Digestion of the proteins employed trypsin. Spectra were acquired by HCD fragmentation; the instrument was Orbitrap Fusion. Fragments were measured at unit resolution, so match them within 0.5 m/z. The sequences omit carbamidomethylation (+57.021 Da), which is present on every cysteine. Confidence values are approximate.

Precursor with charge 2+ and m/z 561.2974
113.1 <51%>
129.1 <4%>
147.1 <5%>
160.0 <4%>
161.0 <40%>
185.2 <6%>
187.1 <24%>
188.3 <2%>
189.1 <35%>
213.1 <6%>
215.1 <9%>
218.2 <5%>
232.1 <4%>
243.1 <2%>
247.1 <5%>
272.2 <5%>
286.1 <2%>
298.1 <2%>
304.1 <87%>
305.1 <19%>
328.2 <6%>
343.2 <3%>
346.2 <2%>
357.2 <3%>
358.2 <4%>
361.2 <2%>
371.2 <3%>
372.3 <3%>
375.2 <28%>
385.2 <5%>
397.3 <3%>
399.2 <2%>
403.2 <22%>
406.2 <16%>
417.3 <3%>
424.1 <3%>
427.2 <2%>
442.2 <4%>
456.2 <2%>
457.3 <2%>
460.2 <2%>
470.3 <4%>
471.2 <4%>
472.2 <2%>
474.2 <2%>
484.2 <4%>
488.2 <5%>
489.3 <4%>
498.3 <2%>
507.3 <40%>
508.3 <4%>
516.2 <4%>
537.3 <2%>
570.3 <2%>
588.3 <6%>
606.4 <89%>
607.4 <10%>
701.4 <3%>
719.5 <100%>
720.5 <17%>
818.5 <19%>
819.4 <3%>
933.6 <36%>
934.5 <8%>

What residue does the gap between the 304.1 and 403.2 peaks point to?
They sit 99.1 apart, and that matches valine (V) (residue mass 99.1).

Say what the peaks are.
147.1: y1 +K
218.2: y2 +A
305.1: y3 +S
406.2: y4 +T
507.3: y5 +T
606.4: y6 +V
719.5: y7 +I
818.5: y8 +V
933.6: y9 +D
189.1: b2 +GM
304.1: b3 +D
403.2: b4 +V
516.2: b5 +I
129.1: y1-H2O
588.3: y6-H2O
701.4: y7-H2O
286.1: b3-H2O
385.2: b4-H2O
498.3: b5-H2O
161.0: a2
375.2: a4
488.2: a5
508.3: y5 M+1
607.4: y6 M+1
720.5: y7 M+1
819.4: y8 M+1
934.5: y9 M+1

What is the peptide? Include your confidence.
GMDVIVTTSAK
Probability: 0.99

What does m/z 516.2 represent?
m/z 516.2: b5, the first 5 residues (GMDVI), charge 1+.

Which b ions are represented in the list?
b2, b3, b4 and b5.

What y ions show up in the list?
y1, y2, y3, y4, y5, y6, y7, y8 and y9.

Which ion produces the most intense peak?
What appears at m/z 719.5 is y7, namely the last 7 residues (IVTTSAK), charge 1+.